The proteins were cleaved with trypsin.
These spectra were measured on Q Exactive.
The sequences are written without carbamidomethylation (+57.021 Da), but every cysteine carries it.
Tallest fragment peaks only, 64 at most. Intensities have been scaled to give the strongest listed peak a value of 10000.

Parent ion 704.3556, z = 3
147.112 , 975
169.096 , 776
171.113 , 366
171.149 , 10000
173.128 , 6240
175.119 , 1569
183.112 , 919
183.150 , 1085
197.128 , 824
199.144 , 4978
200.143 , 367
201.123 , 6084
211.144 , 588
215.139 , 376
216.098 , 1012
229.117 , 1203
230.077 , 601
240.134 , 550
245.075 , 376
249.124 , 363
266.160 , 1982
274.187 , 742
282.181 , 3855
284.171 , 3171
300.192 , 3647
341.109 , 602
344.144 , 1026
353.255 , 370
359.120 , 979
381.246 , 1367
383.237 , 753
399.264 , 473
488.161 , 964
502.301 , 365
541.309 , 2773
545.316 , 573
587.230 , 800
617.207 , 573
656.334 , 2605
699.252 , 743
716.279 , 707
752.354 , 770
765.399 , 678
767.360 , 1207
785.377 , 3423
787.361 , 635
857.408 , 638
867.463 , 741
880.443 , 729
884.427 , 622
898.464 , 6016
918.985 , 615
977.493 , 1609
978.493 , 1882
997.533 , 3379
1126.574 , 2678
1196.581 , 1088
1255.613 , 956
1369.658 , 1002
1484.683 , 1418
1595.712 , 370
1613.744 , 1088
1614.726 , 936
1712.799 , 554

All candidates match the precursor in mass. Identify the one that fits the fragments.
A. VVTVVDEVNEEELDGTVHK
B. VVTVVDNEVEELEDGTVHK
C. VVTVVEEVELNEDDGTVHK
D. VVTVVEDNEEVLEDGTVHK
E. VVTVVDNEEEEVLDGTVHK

Answer: D
Matched b and y ions: 12 for A, 13 for B, 11 for C, 17 for D and 13 for E.

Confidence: almost certain
Peak annotations:
mz,ion
147.112,y1
171.149,a2
173.128,VT-CO internal
183.112,VT-H2O internal
199.144,b2
201.123,VT internal
229.117,VE internal
230.077,DN internal
245.075,ED internal
266.160,y2-H2O
282.181,b3-H2O
284.171,y2
300.192,b3
341.109,EDN-H2O internal
344.144,VED internal
359.120,EDN internal
381.246,b4-H2O
383.237,y3
399.264,b4
488.161,EDNE internal
541.309,y5
656.334,y6
767.360,y7-H2O
785.377,y7
880.443,y8-H2O
898.464,y8
997.533,y9
1126.574,y10
1255.613,y11
1369.658,y12
1484.683,y13
1595.712,y14-H2O
1613.744,y14
1712.799,y15